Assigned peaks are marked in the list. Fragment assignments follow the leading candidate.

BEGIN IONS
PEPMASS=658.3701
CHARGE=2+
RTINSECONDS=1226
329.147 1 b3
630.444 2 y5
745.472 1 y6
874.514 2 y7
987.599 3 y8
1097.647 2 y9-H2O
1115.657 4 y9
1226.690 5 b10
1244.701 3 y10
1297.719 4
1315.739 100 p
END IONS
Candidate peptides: {"AEQLEDKKRKA": 0.99}
PTMs: none | Chemical formula: C55H98N18O19 | Calculated monoisotopic mass: 1314.7256 Da | Precursor mass error: +0.1 ppm | Intensity explained: 97% | Bonds covered: 7 of 10 | Source protein: Phosphoacetylglucosamine mutase (PGM3, O95394) | Protein positions: 391-401 | Taxon: Homo sapiens | Order not shown by the fragments: K7-K10

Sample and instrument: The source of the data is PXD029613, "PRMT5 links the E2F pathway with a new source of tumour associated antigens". Organism: Homo sapiens. Experimental condition: strain: HCT116; material: colon cancer cells. The experiment did not involve protease digestion of the sample. Instrument used: Orbitrap Fusion Lumos.